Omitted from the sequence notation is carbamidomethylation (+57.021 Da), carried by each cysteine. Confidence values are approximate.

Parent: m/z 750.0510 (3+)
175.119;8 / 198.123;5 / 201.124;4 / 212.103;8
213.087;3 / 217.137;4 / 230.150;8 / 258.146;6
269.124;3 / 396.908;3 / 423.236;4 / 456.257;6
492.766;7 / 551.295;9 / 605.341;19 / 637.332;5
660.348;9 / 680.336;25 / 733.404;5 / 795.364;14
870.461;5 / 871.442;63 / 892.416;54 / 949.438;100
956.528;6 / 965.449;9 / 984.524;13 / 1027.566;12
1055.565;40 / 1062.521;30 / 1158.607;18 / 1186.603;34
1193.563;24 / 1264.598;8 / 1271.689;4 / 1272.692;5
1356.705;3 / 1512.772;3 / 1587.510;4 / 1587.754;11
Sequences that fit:
1. ARVEFGPNLAMLGPDEQFTR, probability 0.90
Modified residues: none; Chemical formula: C99H154N28O30S; Error: +9.1 ppm; Explained intensity: 84%; Bond coverage: 13 of 19; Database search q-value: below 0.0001; Neutral mass: 2247.131 Da
What each peak is:
  949.438 y8
  871.442 b8
  892.416 y7
  1055.565 b10
  1186.603 b11
  1062.521 y9
  680.336 y5
  1193.563 y10
  1158.607 a11
  795.364 y6
  984.524 b9
  1027.566 a10
  551.295 y4
  660.348 b6
  175.119 y1
  1264.598 y11
  212.103 int. PN
  492.766 b9++
  456.257 b4
  956.528 a9
  423.236 y3
  1356.705 b13
  213.087 int. PD
  269.124 int. GPN

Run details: The sample under study is from Schistosoma mansoni. Digestion protease: trypsin.